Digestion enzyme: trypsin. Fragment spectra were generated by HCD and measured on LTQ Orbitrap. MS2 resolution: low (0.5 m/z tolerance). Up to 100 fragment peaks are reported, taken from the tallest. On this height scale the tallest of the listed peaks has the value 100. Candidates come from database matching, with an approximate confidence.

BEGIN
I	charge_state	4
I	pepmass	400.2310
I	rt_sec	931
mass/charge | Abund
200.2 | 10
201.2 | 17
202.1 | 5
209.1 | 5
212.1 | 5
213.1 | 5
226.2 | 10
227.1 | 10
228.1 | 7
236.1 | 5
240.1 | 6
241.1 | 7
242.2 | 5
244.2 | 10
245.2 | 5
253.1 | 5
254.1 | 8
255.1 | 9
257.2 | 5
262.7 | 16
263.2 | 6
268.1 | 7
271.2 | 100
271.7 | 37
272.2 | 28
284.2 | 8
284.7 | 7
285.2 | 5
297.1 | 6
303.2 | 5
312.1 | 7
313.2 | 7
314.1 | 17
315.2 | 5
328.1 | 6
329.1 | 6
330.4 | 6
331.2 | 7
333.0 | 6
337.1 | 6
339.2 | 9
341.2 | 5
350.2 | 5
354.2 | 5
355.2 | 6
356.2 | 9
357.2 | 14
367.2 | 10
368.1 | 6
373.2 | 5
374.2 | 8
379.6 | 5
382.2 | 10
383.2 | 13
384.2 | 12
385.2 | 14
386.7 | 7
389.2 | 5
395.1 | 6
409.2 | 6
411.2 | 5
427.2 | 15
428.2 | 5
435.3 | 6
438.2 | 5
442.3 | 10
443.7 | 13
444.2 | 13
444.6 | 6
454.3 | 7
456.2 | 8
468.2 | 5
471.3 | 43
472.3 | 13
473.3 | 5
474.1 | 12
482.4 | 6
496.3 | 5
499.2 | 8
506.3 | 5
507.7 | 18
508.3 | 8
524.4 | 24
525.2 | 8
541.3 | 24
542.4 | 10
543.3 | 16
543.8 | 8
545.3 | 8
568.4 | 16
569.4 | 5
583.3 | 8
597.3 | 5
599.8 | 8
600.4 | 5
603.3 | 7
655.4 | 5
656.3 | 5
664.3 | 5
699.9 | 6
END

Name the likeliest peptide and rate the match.
1. AKAELAKETDPLRR [99%]

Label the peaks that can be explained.
m/z 331.2: y2
m/z 541.3: y4
m/z 271.7: y4(2+)
m/z 443.7: y7(2+)
m/z 507.7: y8(2+)
m/z 543.3: y9(2+)
m/z 200.2: b2
m/z 271.2: b3
m/z 471.3: b9(2+)
m/z 524.4: y4-NH3
m/z 382.2: b4-H2O
m/z 383.2: b4-NH3
m/z 525.2: y4-NH3+i
m/z 542.4: y4+i

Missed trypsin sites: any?
The count is 3, after K2, K7 and R13.

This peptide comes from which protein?
DNA polymerase delta catalytic subunit (POLD1, P28340), residues 670 to 683.

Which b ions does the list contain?
b2, b3 and b9.